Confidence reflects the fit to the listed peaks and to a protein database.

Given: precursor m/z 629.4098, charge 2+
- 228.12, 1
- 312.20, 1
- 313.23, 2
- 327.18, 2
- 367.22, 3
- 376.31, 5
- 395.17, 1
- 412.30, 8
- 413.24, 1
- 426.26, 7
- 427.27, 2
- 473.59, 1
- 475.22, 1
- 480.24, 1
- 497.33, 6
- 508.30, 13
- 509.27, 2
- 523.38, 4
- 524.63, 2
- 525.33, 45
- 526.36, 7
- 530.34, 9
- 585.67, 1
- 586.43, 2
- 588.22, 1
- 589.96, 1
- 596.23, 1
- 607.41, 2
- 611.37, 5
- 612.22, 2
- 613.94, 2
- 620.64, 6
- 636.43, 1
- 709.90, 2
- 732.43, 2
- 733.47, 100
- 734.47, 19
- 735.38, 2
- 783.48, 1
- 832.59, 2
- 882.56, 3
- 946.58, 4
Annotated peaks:
y1: 376.31
y2: 523.38
y3: 636.43
y4: 733.47
y4^2: 367.22
y5: 832.59
y6: 946.58
y7^2: 530.34
b4: 426.26
b5: 525.33
b8: 882.56
b5-17: 508.30
a5: 497.33
precursor-18^2: 620.64
b4 M+1: 427.27
b5-17 M+1: 509.27
b5 M+1: 526.36
y4 M+1: 734.47
Rank 1: VVINVPIFK[TMT6plex] [99%]
Modified residues: a TMT 6/10/11-plex tag on K9 | Calculated mass: 1256.8059 Da | Precursor error: -0.7 ppm | Bonds covered: 7 of 8 | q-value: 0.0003 | Protein's organism: Homo sapiens | Residues the ladder does not order: none

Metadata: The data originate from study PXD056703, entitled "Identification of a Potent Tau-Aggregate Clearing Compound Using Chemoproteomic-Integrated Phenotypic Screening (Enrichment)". Sample: Homo sapiens. Experimental condition: strain: SH-SY5Y; material: cell lysate; extract: streptavidin enrichment of probe-labelled proteins. Proteins were proteolysed with trypsin. Spectra were recorded on Orbitrap Fusion Lumos using CID fragmentation. Expect fragment mass errors of up to 0.5 m/z.